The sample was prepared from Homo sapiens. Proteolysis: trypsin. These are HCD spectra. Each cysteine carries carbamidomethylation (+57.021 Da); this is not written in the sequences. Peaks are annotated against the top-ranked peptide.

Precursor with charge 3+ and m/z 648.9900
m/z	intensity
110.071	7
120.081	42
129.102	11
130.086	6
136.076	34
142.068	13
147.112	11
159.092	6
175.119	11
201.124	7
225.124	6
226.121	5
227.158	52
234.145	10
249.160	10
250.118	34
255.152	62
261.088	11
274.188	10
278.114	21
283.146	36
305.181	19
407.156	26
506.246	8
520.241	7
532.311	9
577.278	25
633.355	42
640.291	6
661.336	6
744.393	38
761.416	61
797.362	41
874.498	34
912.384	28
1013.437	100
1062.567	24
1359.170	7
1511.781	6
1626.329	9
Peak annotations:
761.42,y7
120.08,imm F
633.36,y6
744.39,y7-NH3
250.12,a2
874.50,y8
136.08,imm Y
407.16,b3
1062.57,y10
278.11,b2
305.18,y3
261.09,b2-NH3
129.10,y1-H2O
147.11,y1
234.15,y2
532.31,y5
201.12,y4-NH3^2
520.24,b4
130.09,y1-NH3
Best match: NYELSFQGMIQTNIASK as its M+1 isotope 0.90
Modifications: none
Elemental formula: C85H134N22O28S
Calculated mass: 1942.9459 Da
Protein's organism: Homo sapiens
Neutral mass: 1943.948 Da (M+1 peak)
Order not shown by the fragments: N1-Y2, S5-Q7, G8-M9, N13-I14